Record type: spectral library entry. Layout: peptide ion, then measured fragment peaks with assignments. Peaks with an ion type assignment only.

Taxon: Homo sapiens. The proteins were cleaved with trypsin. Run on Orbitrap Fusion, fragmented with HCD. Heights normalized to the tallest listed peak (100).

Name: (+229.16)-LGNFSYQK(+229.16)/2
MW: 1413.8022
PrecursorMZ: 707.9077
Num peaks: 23
120.080 7 F immonium
136.075 7 Y immonium
230.170 100 tag ion
315.259 16 a1
343.253 16 b1
376.274 23 y1
400.272 5 b2
486.322 5 a3
504.333 12 y2
514.317 13 b3
661.387 11 b4
667.399 10 y3
699.395 6 p-NH3 2+
730.404 5 b5-H2O
748.424 11 b5
754.428 11 y4
883.484 5 y5-H2O
901.500 7 y5
911.484 9 b6
1011.550 4 a7
1015.540 4 y6
1039.543 8 b7
1072.561 16 y7
Chance of being right: 0.99

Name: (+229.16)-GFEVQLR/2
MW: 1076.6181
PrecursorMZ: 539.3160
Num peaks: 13
120.080 24 F immonium
158.092 22 y1-NH3
175.118 72 y1
230.170 100 tag ion
287.190 9 b1
288.202 9 y2
434.259 14 b2
515.333 20 y4
535.305 10 a3
563.300 70 b3
634.374 8 a4
662.368 39 b4
790.428 21 b5
Chance of being right: 0.98

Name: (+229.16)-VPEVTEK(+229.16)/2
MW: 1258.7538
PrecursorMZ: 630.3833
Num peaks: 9
230.170 100 tag ion
301.243 36 a1
329.238 30 b1
344.213 13 y4-H2O 2+
376.275 13 y1
505.318 6 y2
555.332 4 b3
606.365 9 y3
931.528 44 y6
Chance of being right: 0.98

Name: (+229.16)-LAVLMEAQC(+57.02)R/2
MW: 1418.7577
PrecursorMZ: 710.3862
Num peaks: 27
133.043 6 C(cam) immonium
158.092 16 y1-NH3
175.118 28 y1
200.103 5 internal-AQ
230.170 100 tag ion
261.090 6 internal-ME
284.197 5 internal-AVL
315.258 26 a1
318.122 17 y2-NH3
332.127 5 internal-MEA
335.150 6 y2
343.254 36 b1
386.295 6 a2
414.290 45 b2
446.182 5 y3-NH3
485.361 5 a3
513.358 35 b3
534.245 28 y4
626.441 36 b4
663.285 6 y5
757.484 21 b5
794.324 13 y6
886.526 28 b6
907.411 22 y7
957.557 11 b7
1006.482 20 y8
1077.516 40 y9
Chance of being right: 0.99

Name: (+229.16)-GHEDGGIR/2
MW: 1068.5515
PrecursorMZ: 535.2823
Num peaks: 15
158.092 31 y1-NH3
175.119 100 y1
230.170 82 tag ion
287.191 13 b1
382.677 10 b6-H2O 2+
385.216 9 y4-NH3
391.685 34 b6 2+
396.253 9 a2
402.246 99 y4
424.250 19 b2
517.272 19 y5
553.295 14 b3
646.311 8 y6
668.320 51 b4
782.361 30 b6
Chance of being right: 0.99